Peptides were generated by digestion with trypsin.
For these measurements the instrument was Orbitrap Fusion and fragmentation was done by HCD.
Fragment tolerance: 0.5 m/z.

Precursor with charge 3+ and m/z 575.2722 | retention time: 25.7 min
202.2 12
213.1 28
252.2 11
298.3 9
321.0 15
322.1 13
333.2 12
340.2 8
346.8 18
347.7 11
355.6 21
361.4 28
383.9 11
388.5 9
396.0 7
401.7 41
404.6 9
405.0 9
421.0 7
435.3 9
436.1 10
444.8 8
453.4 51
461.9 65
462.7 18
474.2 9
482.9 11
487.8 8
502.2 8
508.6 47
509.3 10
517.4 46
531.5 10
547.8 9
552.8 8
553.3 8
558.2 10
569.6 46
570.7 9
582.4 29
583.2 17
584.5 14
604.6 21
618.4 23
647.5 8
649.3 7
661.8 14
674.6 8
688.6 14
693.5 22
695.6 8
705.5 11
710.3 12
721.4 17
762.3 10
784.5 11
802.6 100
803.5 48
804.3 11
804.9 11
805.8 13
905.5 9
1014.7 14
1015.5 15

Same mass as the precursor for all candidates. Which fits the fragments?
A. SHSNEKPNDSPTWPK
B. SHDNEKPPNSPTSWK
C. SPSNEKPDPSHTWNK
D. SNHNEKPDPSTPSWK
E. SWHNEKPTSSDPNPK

D, sequence SNHNEKPDPSTPSWK. Matched b and y fragment ions: 3 for A, 9 for B, 3 for C, 18 for D and 1 for E.

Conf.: 99%
Labelled peaks: 333.2 y2, 517.4 y4, 618.4 y5, 705.5 y6, 802.6 y7, 401.7 y7²⁺, 1014.7 y9, 762.3 y13²⁺, 202.2 b2, 453.4 b4, 582.4 b5, 404.6 b7²⁺, 461.9 b8²⁺, 604.6 b11²⁺, 693.5 y12²⁺ or b6-NH3, 569.6 p-H2O³⁺, 803.5 y7+i